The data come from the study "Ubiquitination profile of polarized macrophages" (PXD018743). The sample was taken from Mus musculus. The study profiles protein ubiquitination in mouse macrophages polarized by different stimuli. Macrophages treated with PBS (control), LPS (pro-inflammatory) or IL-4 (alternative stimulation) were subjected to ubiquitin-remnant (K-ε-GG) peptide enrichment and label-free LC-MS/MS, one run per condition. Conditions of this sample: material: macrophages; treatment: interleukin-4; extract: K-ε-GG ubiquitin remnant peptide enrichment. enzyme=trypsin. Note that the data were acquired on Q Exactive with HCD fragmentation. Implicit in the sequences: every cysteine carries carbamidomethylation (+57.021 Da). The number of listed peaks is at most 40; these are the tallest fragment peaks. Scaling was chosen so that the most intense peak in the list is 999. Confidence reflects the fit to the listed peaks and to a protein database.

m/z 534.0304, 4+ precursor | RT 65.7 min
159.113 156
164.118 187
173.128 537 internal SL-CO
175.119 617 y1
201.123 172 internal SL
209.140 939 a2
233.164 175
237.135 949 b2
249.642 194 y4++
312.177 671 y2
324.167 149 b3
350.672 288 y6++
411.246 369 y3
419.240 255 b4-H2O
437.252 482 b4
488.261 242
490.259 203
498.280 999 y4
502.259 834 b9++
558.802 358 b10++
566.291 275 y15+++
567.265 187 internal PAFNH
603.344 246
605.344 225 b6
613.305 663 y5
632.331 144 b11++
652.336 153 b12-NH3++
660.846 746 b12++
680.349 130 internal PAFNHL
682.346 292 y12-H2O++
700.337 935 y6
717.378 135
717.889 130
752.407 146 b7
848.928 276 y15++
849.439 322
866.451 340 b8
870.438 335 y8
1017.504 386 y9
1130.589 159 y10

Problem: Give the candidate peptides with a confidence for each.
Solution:
* HVSLPAFNHLFGLSDSVHR | 0.99

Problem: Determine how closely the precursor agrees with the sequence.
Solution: The theoretical value, m/z 534.0302, yields a relative error of +0.4 ppm.